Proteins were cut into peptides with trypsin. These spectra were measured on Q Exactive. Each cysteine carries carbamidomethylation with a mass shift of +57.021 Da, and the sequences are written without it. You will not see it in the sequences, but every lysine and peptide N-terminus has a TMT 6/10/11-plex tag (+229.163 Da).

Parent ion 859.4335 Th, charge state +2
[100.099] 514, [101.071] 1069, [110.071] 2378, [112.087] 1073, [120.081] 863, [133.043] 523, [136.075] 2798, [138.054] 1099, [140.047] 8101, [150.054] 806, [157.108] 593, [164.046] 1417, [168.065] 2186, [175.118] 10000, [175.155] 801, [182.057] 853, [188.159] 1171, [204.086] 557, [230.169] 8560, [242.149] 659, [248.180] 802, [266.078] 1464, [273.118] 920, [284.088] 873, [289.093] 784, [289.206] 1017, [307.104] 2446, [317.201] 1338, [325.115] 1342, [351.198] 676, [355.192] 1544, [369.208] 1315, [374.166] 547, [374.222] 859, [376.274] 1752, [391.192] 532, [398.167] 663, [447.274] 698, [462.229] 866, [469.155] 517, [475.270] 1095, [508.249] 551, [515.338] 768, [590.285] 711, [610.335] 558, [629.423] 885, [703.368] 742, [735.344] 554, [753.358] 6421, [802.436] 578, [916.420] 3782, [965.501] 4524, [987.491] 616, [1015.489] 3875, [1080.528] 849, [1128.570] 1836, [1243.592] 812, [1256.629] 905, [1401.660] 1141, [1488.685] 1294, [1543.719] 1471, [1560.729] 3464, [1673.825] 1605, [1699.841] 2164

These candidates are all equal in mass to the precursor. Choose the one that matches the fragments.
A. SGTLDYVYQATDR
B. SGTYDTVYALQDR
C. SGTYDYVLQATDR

SGTYDYVLQATDR, candidate C. The number of matched b and y ions is 16 for A, 10 for B and 18 for C.

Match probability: 0.99
What each peak is:
ion	m/z
y1	175.12
y3	391.19
y4	462.23
y5	590.29
y6	703.37
y7	802.44
y8	965.50
y9	1080.53
y10	1243.59
y12	1401.66
b1	317.20
b2	374.22
b3	475.27
b5	753.36
b6	916.42
b7	1015.49
b8	1128.57
b9	1256.63
y1-18	157.11
y2-17	273.12
y3-17	374.17
b5-18	735.34
a1	289.21
a3	447.27
a7	987.49
internal-LQ	242.15
imm. Q	101.07
imm. R-17	112.09
imm. Y	136.08
cleaved tag	230.17